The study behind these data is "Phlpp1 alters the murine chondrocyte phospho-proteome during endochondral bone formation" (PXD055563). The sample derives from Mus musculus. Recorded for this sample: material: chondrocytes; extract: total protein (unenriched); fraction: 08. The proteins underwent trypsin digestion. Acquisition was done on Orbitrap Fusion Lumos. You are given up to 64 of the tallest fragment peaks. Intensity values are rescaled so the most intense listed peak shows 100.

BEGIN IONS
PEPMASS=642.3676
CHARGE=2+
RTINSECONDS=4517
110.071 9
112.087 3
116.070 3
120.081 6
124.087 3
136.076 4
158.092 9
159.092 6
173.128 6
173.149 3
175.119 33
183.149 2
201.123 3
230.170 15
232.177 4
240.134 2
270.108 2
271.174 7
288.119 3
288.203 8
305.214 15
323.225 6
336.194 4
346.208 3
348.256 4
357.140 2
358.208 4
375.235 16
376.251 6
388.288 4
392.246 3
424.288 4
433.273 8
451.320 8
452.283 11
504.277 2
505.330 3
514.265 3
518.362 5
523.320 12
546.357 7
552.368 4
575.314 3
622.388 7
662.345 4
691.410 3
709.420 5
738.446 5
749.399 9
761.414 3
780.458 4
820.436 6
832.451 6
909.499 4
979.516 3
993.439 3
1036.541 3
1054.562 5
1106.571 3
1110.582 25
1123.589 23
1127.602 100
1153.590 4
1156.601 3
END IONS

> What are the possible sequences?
{"[+304.2071]-FAVSAESLR": 0.99}

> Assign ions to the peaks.
175.119	y1
375.235	y3
305.214	intact tag
523.320	b2
452.283	b1
158.092	y1-NH3
288.203	y2
271.174	y2-NH3
622.388	b3
120.081	immonium F
832.451	y8
709.420	b4
780.458	b5
424.288	a1
358.208	y3-NH3
662.345	y6
909.499	b6
575.314	y5
761.414	y7
691.410	b4-H2O
288.119	int. SAE
112.087	immonium R-NH3
270.108	int. SAE-H2O
504.277	y4

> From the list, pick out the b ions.
b1, b2, b3, b4, b5 and b6.

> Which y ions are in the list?
y1, y2, y3, y4, y5, y6, y7 and y8.

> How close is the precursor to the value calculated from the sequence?
The deviation from the calculated m/z of 642.3676 is 0.0 ppm.

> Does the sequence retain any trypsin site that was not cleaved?
Missed sites: 0.